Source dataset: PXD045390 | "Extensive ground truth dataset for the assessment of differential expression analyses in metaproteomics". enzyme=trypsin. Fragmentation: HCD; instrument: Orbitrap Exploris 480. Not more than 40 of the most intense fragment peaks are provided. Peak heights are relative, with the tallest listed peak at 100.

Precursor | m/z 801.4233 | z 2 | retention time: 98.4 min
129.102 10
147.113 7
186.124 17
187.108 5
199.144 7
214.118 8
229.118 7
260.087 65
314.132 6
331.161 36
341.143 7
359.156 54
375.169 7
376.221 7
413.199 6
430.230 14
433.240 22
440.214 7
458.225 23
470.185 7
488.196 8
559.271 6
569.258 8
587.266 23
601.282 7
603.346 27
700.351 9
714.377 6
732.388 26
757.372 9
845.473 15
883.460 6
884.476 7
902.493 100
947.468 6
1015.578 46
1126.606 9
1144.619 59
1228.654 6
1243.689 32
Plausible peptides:
1) SGDVVELGIEGLGTQK | very strong, 99%
Theoretical neutral mass: 1600.8308 Da; Mass error: +0.8 ppm; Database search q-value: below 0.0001; Source protein: FAA hydrolase family protein (RL0016, Q1MNE1); Position in protein: 258-273
Annotated peaks: 129.102 y1-18 | 147.113 y1 | 199.144 internal VV | 229.118 internal VE | 260.087 b3 | 331.161 a4 | 341.143 b4-18 | 359.156 b4 | 376.221 y3 | 430.230 a5 | 433.240 y4 | 440.214 b5-18 | 458.225 b5 | 559.271 a6 | 569.258 b6-18 | 587.266 b6 | 603.346 y6 | 700.351 b7 | 714.377 y7-18 | 732.388 y7 | 757.372 b8 | 845.473 y8 | 884.476 y9-18 | 902.493 y9 | 1015.578 y10 | 1126.606 y11-18 | 1144.619 y11 | 1243.689 y12